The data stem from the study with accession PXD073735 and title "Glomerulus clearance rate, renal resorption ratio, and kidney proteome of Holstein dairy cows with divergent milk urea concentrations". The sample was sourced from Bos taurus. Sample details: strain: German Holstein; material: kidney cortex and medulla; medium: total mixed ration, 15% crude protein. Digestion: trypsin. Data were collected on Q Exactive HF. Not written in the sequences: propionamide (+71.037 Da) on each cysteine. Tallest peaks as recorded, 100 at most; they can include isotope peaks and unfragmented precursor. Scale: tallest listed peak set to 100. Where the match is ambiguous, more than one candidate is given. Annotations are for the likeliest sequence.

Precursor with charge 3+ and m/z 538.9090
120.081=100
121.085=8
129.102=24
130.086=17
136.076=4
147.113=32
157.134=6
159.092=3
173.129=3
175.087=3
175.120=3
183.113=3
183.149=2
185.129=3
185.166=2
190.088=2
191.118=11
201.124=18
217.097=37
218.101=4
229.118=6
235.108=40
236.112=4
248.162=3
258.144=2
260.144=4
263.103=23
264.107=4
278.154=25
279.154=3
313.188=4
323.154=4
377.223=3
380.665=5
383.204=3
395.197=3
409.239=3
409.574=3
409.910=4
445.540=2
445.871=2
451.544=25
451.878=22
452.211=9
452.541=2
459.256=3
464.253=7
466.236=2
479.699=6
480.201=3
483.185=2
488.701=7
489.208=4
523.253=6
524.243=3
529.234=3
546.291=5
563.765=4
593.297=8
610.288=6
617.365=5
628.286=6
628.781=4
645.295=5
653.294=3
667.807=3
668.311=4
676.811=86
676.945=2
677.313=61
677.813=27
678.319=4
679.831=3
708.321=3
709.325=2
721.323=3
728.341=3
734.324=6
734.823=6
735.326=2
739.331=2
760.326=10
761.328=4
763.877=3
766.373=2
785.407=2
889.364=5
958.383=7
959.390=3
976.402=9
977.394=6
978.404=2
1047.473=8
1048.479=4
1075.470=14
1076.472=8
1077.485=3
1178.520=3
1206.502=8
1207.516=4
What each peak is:
120.08	immonium F
121.09	immonium F isotope
129.10	y1-H2O
130.09	y1-NH3
147.11	y1
235.11	a2
236.11	a2 isotope
260.14	y2-H2O
263.10	b2
264.11	b2 isotope
278.15	y2
279.15	y2 isotope
323.15	b5++
377.22	y3
383.20	int. PER
451.54	y11+++
451.88	y11+++ isotope
452.21	y11+++ 2nd isotope
452.54	y11+++ 3rd isotope
464.25	y4
563.77	y9++
593.30	y5
628.29	y10++
645.30	b5
667.81	y11-H2O++
668.31	y11-H2O++ isotope
676.81	y11++
677.31	y11++ isotope
677.81	y11++ 2nd isotope
678.32	y11++ 3rd isotope
708.32	y6
709.33	y6 isotope
734.32	y12++
734.82	y12++ isotope
735.33	y12++ 2nd isotope
760.33	int. PERFDD
761.33	int. PERFDD isotope
Best match: FDPERFDDESVMK (99%)
Formula: C70H103N17O25S
Monoisotopic mass: 1613.7032 Da
Precursor error: +1.2 ppm
Matched intensity: 66%
Protein match: Cytochrome P450 20A1 (CYP20A1, Q5E980)
Position in protein: 384-396
Organism: Bos taurus
Measured neutral mass: 1613.705 Da
Order not shown by the fragments: F6-D7